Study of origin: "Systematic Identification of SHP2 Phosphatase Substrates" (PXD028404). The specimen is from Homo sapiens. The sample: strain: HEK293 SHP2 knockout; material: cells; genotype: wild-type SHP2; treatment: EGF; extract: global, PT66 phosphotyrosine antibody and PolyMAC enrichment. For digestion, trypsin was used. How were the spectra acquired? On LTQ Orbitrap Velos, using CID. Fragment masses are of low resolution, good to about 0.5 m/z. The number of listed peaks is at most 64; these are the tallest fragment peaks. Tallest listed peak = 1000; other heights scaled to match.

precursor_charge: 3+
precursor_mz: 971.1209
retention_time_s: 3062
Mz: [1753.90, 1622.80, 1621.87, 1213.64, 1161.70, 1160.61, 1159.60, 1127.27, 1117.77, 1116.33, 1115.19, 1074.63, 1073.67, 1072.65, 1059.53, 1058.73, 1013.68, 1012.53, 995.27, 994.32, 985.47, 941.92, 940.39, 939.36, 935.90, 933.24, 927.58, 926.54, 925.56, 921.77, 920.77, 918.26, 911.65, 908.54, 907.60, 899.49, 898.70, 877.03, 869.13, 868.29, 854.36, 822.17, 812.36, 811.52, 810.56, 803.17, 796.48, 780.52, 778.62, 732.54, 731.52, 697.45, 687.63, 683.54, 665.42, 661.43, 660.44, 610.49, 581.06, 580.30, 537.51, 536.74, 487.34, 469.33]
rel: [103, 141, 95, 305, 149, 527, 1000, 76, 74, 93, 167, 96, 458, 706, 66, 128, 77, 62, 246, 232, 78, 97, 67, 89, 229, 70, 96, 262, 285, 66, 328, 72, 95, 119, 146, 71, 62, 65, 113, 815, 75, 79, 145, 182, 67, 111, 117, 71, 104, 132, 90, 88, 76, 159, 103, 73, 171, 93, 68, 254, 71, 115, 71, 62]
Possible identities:
- SLGTGAPVIESPY[Phospho]GETISPEDAPESISK (prob. 85%)
Chemical formula: C123H196N29O50P | Calculated monoisotopic mass: 2910.3423 Da | Protein match: Cleavage stimulation factor subunit 2 (CSTF2, P33240) | Location: 103-130 | Taxon: Homo sapiens
Peaks accounted for:
m/z 469.33: b(6)-H2O
m/z 487.34: b(6)
m/z 536.74: y(10)²⁺
m/z 580.30: y(11)²⁺
m/z 660.44: y(6)
m/z 661.43: y(6) iso1
m/z 665.42: b(8)-H2O
m/z 683.54: b(8)
m/z 687.63: y(13)²⁺
m/z 731.52: y(7)
m/z 780.52: y(15)²⁺
m/z 796.48: b(9)
m/z 811.52: b(16)-H2O²⁺
m/z 868.29: b(17)-H2O²⁺
m/z 877.03: b(17)²⁺
m/z 907.60: b(10)-H2O
m/z 911.65: b(18)-H2O²⁺
m/z 920.77: b(18)²⁺
m/z 925.56: b(10)
m/z 994.32: y(18)²⁺
m/z 1012.53: b(11)
m/z 1058.73: y(19)²⁺
m/z 1072.65: y(10)
m/z 1073.67: y(10) iso1
m/z 1115.19: y(20)²⁺
m/z 1117.77: b(22)-H2O²⁺
m/z 1159.60: y(11)
m/z 1160.61: y(11) iso1
m/z 1621.87: b(16)-H2O